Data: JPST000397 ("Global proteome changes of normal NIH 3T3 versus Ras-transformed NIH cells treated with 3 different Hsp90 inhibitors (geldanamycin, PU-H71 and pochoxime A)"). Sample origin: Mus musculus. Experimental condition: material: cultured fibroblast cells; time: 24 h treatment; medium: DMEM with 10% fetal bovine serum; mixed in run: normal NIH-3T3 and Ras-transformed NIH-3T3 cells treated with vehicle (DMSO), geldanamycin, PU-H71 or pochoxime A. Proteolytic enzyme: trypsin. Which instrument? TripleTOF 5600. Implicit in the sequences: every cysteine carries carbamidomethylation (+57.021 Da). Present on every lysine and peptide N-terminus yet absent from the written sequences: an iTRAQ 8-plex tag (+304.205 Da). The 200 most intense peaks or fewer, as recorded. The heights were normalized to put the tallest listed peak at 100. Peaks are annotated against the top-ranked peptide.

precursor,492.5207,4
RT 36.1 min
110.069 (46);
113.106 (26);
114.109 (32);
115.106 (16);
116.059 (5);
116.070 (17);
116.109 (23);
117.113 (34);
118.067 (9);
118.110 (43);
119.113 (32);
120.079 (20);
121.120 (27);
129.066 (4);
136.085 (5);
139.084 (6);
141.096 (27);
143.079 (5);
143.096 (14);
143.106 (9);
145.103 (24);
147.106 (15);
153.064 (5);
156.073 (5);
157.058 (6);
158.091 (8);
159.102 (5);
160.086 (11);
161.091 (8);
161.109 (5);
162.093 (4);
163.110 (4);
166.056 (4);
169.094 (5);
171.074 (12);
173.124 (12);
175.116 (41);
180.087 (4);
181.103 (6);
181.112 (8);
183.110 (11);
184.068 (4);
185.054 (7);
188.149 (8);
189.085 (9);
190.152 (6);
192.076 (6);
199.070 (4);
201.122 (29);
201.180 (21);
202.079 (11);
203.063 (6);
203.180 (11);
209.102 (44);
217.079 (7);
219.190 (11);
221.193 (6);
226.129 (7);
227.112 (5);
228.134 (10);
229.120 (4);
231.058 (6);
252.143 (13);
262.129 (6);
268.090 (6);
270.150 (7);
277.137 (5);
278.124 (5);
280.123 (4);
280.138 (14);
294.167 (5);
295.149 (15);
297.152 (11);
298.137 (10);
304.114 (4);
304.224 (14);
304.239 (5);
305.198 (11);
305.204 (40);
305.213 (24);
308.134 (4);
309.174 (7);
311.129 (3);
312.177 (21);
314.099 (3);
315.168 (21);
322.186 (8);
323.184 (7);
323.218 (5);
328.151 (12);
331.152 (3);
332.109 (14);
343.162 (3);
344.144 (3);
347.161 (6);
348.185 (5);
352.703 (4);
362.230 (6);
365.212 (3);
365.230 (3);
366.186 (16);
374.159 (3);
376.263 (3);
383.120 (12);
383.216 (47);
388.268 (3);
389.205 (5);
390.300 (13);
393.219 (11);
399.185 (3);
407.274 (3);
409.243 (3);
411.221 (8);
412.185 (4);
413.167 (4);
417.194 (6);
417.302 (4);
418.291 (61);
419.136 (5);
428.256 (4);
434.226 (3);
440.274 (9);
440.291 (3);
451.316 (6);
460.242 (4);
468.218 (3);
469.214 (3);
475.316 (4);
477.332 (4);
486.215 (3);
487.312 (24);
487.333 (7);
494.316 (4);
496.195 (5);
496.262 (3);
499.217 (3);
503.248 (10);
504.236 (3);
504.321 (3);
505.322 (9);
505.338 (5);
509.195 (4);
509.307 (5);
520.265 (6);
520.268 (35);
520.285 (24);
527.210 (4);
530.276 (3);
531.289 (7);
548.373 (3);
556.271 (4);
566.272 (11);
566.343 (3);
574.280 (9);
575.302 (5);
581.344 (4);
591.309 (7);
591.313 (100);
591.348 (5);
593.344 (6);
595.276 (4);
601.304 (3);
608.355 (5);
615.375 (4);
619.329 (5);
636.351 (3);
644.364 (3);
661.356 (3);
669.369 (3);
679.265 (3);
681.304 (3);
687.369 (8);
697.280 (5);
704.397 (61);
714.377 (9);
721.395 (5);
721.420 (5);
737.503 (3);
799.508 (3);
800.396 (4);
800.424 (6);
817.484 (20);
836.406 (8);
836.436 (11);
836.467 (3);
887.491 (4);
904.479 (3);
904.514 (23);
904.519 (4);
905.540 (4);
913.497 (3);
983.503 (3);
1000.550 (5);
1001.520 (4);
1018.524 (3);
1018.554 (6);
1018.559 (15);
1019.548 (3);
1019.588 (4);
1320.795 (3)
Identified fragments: 175.116 y1 +R, 312.177 y2 +H, 383.216 y3 +A, 520.268 y4 +H, 591.309 y5 +A, 704.397 y6 +I, 352.703 y6++, 817.484 y7 +L, 409.243 y7++, 904.514 y8 +S, 1018.554 y9 +N, 418.291 b1 +L, 505.322 b2 +S, 721.395 b4 +TD, 836.436 b5 +D, 158.091 y1-NH3, 294.167 y2-H2O, 295.149 y2-NH3, 366.186 y3-NH3, 503.248 y4-NH3, 574.280 y5-NH3, 687.369 y6-NH3, 887.491 y8-NH3, 1000.550 y9-H2O, 1001.520 y9-NH3, 487.312 b2-H2O, 390.300 a1, 477.332 a2, 280.138 internal AHA, 297.152 internal LNS-H2O, 304.114 internal STD, 314.099 internal TDD-H2O, 315.168 internal LNS, 322.186 internal IAH, 332.109 internal TDD, 343.162 internal DLN, 344.144 internal DDL, 419.136 internal STDD, 110.069 imm H, 305.213 cleaved tag, 113.106 reporter ion, 114.109 reporter ion, 115.106 reporter ion, 116.109 reporter ion, 117.113 reporter ion, 118.110 reporter ion, 119.113 reporter ion, 121.120 reporter ion
Rank 1: LSTDDLNSLIAHAHR
Chance of being right: 99%
Modified residues: only the fixed ones; Calculated mass: 1966.0539 Da; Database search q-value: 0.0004; From protein: MICOS complex subunit Mic60 (Immt, Q8CAQ8); Location: 395-409; Taxon: Mus musculus; Residues the ladder does not order: T3-D4